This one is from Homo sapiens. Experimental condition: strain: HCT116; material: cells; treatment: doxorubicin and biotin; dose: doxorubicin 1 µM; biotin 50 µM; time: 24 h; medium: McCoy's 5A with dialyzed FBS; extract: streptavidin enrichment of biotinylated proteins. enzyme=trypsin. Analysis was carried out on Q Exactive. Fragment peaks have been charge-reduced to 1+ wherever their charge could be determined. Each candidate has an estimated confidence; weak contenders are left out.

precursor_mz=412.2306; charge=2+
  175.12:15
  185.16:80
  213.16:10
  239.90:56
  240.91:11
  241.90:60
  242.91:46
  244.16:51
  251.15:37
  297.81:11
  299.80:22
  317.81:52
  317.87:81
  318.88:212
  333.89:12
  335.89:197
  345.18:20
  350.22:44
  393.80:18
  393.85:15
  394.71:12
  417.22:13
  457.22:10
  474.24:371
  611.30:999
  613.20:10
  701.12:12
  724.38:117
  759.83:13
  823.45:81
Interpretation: VLHGNQR, high, 99%
Chemical formula: C34H58N14O10 | Calculated monoisotopic mass: 822.4460 Da | Bond coverage: 5 of 6 | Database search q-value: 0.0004 | Protein match: Large ribosomal subunit protein uL1 (RPL10A, P62906) | Protein positions: 17-23 | Order not fixed by the main ion series: N5-Q6
Annotation: y5 = 611.30; y4 = 474.24; y6 = 724.38; p = 823.45; a2 = 185.16; b3 = 350.22; internal-LH = 251.15; y1 = 175.12; y3 = 417.22; b2 = 213.16; y4-NH3 = 457.22